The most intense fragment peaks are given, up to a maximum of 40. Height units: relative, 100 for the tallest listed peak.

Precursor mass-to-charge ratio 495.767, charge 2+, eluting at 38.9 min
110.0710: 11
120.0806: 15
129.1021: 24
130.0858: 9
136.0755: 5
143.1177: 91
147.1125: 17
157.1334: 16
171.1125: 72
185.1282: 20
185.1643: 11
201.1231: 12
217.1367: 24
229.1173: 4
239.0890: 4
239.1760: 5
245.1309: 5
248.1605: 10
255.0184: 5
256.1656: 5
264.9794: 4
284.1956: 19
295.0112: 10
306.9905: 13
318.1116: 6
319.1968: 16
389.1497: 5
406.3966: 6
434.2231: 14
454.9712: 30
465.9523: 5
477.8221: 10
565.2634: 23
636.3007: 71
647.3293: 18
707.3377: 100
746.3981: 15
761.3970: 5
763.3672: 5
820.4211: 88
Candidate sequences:
1) AVLAAMDATK - 0.99
Mods: none
Elemental formula: C42H75N11O14S
Bonds covered: 8 of 9
Observed mass: 989.519 Da
Residues whose order the peaks leave open: A1-V2
Matched peaks: 129.1021 y(1)-H2O; 130.0858 y(1)-NH3; 143.1177 a(2); 147.1125 y(1); 157.1334 internal LA-CO; 171.1125 b(2); 185.1282 internal LA; 248.1605 y(2); 256.1656 internal LAA; 284.1956 b(3); 318.1116 internal AMD; 319.1968 y(3); 389.1497 internal AAMD; 434.2231 y(4); 565.2634 y(5); 636.3007 y(6); 707.3377 y(7); 820.4211 y(8)

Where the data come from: Species: Homo sapiens. Proteolytic enzyme: trypsin. The experiment used HCD for fragmentation.